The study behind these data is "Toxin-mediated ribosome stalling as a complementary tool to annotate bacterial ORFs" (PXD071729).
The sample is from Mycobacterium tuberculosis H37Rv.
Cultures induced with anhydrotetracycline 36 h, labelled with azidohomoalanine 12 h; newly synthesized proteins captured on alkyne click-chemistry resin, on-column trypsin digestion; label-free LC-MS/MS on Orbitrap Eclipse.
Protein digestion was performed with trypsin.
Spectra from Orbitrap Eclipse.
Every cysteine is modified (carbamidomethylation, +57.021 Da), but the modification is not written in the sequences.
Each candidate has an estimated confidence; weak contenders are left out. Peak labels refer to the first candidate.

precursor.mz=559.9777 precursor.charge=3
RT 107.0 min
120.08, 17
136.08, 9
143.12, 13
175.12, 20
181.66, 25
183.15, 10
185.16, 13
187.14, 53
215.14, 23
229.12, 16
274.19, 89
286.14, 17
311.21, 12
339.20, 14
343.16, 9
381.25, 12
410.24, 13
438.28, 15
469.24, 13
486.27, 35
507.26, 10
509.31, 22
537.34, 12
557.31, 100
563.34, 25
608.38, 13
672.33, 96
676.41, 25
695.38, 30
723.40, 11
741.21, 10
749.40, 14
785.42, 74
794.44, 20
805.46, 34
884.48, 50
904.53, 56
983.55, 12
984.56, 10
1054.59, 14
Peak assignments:
175.12: y1 +R
274.19: y2 +V
486.27: y4 +PD
557.31: y5 +A
672.33: y6 +D
785.42: y7 +L
884.48: y8 +V
983.55: y9 +V
1054.59: y10 +A
286.14: b3 +ADV
695.38: b8
794.44: b9 +V
469.24: y4-NH3
229.12: internal LD
339.20: internal AGPL
343.16: internal DVAG
381.25: internal PLAV
Call: ADVAGPLAVVLDAPDVR
Estimated probability: 0.99
Other candidates: nothing close
Modifications: none
Molecular formula: C74H124N20O24
Theoretical neutral mass: 1676.9097 Da
Precursor error: +0.9 ppm
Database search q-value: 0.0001